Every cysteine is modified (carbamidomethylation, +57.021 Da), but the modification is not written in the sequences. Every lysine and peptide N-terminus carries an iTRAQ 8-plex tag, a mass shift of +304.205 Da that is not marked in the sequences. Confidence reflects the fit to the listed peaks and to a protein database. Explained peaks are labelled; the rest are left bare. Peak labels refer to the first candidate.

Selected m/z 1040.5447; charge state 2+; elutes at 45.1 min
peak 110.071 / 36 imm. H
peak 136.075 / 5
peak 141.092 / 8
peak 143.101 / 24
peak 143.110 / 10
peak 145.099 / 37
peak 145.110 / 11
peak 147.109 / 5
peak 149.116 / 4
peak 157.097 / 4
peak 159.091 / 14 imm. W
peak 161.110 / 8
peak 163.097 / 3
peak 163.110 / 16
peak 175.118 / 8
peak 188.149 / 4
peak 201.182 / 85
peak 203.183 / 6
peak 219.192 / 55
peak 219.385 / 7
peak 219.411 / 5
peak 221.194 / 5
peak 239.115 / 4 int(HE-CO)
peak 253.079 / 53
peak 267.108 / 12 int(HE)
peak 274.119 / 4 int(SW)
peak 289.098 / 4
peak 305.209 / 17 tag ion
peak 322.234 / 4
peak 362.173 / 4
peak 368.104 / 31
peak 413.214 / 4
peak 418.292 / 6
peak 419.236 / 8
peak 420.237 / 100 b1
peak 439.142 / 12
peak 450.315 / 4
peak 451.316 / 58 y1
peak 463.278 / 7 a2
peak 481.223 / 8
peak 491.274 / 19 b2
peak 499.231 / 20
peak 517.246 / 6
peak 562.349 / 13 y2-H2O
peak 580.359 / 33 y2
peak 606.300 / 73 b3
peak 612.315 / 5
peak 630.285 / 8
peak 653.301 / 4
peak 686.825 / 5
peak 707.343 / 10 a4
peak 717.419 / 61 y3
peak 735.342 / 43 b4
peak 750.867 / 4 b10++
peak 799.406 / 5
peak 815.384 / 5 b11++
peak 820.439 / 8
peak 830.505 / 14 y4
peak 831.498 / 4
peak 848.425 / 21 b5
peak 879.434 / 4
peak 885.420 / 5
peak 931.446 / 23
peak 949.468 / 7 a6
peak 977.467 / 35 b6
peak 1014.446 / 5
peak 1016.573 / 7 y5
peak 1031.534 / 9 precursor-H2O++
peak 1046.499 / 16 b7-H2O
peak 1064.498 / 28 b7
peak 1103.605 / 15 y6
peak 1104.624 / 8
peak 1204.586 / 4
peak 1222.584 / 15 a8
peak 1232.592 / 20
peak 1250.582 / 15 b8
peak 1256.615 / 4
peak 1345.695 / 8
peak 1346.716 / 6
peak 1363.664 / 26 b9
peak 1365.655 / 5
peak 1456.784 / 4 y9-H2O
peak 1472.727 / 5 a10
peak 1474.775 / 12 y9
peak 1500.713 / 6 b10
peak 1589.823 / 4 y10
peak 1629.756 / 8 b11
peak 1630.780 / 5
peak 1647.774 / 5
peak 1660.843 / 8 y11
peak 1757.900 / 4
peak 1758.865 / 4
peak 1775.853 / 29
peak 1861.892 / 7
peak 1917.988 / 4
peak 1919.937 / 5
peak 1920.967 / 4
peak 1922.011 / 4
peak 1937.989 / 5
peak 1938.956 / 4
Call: DADELESWIHEK, high
Modified residues: only the fixed ones | Mass error: +0.7 ppm | Bonds covered: 11 of 11 | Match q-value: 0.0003 | From protein: Spectrin alpha chain (C7M84_018870, A0A3R7LUE4) | Protein positions: 56-67 | Organism: Penaeus vannamei | Residues whose order the peaks leave open: none

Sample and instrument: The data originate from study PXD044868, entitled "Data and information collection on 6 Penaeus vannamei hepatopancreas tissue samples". Sample source (organism): Penaeus vannamei. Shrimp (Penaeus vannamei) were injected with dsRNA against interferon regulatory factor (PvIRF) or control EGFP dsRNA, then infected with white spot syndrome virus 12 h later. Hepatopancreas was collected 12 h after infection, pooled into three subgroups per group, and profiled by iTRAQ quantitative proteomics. Recorded for this sample: material: hepatopancreas; treatment: white spot syndrome virus infection; time: 12 h post infection. The peptides result from digestion with trypsin. Instrument used: Q Exactive HF.